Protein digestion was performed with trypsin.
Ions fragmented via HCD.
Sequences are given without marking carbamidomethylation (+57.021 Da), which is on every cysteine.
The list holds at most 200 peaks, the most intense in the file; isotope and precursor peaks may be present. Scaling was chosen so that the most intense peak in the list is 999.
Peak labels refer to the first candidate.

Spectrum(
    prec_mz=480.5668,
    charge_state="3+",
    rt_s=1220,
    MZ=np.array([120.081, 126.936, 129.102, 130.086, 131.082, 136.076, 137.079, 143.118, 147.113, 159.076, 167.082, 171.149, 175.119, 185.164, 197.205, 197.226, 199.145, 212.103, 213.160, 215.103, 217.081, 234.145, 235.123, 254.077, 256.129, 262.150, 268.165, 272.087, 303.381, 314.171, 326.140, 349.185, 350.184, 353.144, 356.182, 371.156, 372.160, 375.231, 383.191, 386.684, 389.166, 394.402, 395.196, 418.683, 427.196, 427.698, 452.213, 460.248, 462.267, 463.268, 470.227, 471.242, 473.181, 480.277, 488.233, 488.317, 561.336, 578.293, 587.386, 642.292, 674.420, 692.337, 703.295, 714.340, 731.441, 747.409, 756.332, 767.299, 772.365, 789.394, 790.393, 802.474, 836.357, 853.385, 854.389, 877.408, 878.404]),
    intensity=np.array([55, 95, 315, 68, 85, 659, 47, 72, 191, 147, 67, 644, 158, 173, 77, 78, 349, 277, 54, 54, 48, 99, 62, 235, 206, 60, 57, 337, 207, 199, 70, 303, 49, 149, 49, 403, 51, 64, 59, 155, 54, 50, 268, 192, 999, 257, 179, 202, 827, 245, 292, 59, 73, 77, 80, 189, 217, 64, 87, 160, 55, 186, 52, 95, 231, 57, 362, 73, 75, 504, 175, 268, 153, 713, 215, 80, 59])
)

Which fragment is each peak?
y_1 +K 147.113, y_2 +S 234.145, y_5 +NM[Oxidation]F 642.292, y_6 +N 756.332, y_7 +P 853.385, y_7++ 427.196, b_2 +VV 199.145, b_3 +D 314.171, b_5 +SS 488.233, y_1-H2O 129.102, y_1-NH3 130.086, y_5-CH4SO 578.293, y_6-CH4SO 692.337, y_7-CH4SO 789.394, y_7-NH3 836.357, y_7-CH4SO++ 395.196, y_7-NH3++ 418.683, b_4-H2O 383.191, b_5-H2O 470.227, a_2 171.149, internal-VDSS 389.166, internal-PNNM[Oxidation] 473.181, immonium F 120.081, y_7++ isotope 427.698, y_7-CH4SO isotope 790.393, y_7 isotope 854.389

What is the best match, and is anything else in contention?
VVDSSVPNNM[Oxidation]FSK, 99%
Probable second peptide in the scan: ASAGSVLISR, charge 2, m/z 480.78; its peaks: b_2 159.076, y_1 175.119, y_2 262.150, y_4 488.317, y_5 587.386, y_6 674.420, y_7 731.441, y_8 802.474